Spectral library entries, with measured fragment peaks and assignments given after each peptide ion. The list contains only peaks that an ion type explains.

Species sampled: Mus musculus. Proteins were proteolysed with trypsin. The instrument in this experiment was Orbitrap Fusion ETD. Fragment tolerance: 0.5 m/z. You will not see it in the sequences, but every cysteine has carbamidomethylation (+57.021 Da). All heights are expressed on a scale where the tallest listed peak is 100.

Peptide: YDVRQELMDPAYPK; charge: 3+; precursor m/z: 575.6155
226.12 9 y2-H2O
244.13 27 y2
279.12 17 b2
396.32 15 b6²⁺
407.23 18 y3
411.37 16 y7²⁺
452.84 71 b7²⁺
467.78 15 y8²⁺
478.28 14 y4
518.40 45 b8²⁺
532.29 8 y9²⁺
534.15 10 b4
674.23 13 y11²⁺
690.29 100 y6
724.07 80 y12²⁺
741.50 66 b12²⁺
781.59 27 y13²⁺
791.31 28 b6
792.36 13 b6+i
821.34 97 y7
822.30 49 y7+i
904.46 41 b7
905.45 27 b7+i
934.41 10 y8
1150.45 10 b9
Confidence: secure, 99%

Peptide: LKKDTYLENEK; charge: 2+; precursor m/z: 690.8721
242.08 8 b2
390.12 22 y3
485.21 12 b4
501.20 10 y4-H2O
519.24 12 y4
570.35 54 y9²⁺
632.09 36 y5
634.46 41 y10²⁺
681.99 76 p-H2O²⁺
795.27 11 y6
862.52 9 b7
896.44 29 y7
1011.43 69 y8
1012.39 31 y8+i
1121.44 9 y9-H2O
1139.46 100 y9
1140.46 60 y9+i
Confidence: secure, 99%

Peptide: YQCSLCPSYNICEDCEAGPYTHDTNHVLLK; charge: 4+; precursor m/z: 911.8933
652.28 24 b5
812.25 33 b6
928.07 15 y16²⁺
939.78 53 y8
940.75 27 y8+i
945.23 100 y24³⁺
985.65 35 y17²⁺
998.74 74 y25³⁺
1050.18 52 y18²⁺
1118.81 50 y28³⁺
1130.18 96 y19²⁺
1186.61 19 y20²⁺
1243.71 19 y21²⁺
1325.31 14 y22²⁺
Confidence: secure, 99%